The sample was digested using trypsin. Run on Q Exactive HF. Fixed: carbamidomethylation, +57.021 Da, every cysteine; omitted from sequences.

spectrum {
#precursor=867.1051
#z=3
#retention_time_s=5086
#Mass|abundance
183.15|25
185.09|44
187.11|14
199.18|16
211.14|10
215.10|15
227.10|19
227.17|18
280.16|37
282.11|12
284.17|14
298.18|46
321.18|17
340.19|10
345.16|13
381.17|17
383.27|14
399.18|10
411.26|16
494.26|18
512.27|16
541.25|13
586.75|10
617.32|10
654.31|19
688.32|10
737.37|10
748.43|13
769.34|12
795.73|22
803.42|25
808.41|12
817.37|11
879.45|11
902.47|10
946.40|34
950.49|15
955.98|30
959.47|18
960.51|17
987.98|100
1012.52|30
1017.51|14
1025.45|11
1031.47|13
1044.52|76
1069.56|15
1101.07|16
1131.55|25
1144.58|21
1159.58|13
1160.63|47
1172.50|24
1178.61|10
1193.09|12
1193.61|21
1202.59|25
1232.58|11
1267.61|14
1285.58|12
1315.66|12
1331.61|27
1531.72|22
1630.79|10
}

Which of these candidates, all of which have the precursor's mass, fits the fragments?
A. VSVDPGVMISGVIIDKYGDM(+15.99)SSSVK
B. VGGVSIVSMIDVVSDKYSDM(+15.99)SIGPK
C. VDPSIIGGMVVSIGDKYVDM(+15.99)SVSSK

C: VDPSIIGGMVVSIGDKYVDM(+15.99)SVSSK.

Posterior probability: 99%
Explained peaks: 321.18 y3 | 654.31 y6 | 769.34 y7 | 1031.47 y9 | 1159.58 y10 | 1331.61 y12 | 1531.72 y14 | 1630.79 y15 | 959.47 y18(2+) | 987.98 y19(2+) | 1044.52 y20(2+) | 1101.07 y21(2+) | 1144.58 y22(2+) | 1193.09 y23(2+) | 795.73 y23(3+) | 215.10 b2 | 399.18 b4 | 512.27 b5 | 1267.61 y12-CH4SO | 955.98 y19-CH4SO(2+) | 1012.52 y20-CH4SO(2+) | 381.17 b4-H2O | 494.26 b5-H2O | 1131.55 b22-NH3(2+) | 187.11 a2 | 280.16 internal PSI-H2O | 298.18 internal PSI | 345.16 internal GGMV | 411.26 internal PSII
Probable second peptide in the scan: GGHFAAFEEPELLANDVWSFVHK [z=3] - 284.17 y2 | 541.25 b6 | 688.32 b7 | 803.42 y6 | 946.40 b9 | 1017.51 y8 | 1172.50 b11 | 1202.59 y10 | 1285.58 b12